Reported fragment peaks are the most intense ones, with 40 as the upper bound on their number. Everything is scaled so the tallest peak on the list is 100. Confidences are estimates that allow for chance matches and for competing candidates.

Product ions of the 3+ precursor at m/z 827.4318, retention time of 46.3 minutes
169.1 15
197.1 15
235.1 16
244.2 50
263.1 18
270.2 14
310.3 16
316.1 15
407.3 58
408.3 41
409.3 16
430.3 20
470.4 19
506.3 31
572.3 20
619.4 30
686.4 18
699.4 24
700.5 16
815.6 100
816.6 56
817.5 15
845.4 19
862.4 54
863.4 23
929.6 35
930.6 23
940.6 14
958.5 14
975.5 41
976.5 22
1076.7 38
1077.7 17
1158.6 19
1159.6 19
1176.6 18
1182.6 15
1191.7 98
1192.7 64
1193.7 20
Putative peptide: LGVENADYINSIDFNPVIVYPK (0.99)
Modifications: none; Formula: C115H174N26O35; Calculated monoisotopic mass: 2479.2635 Da; Mass error: +4.1 ppm; Explained intensity: 73%; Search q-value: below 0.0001; Protein's organism: Nitrosopumilus maritimus; Order taken from the database: L1-V3, E4-D7, N10-S11, P16-V17, P21-K22
Annotation: 815.6 [y7], 1191.7 [y10], 1192.7 [y10 isotope], 407.3 [y3], 816.6 [y7 isotope], 862.4 [b8], 244.2 [y2], 975.5 [b9], 1076.7 [y9], 929.6 [y8], 506.3 [y4], 619.4 [y5], 699.4 [b7], 930.6 [y8 isotope], 863.4 [b8 isotope], 976.5 [b9 isotope], 845.4 [b8-NH3], 1158.6 [b11-H2O or b21-H2O^2], 1176.6 [b11], 1077.7 [y9 isotope], 310.3 [y5^2], 270.2 [b3], 958.5 [b9-NH3]

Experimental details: Taxonomy: Nitrosopumilus maritimus SCM1. Recorded for this sample: strain: SCM1; material: whole cells; medium: trace metal clean medium with 1 mM ammonia. Proteins were proteolysed with trypsin. Source instrument: Orbitrap Fusion. The fragment scans are low resolution (about ±0.5 m/z).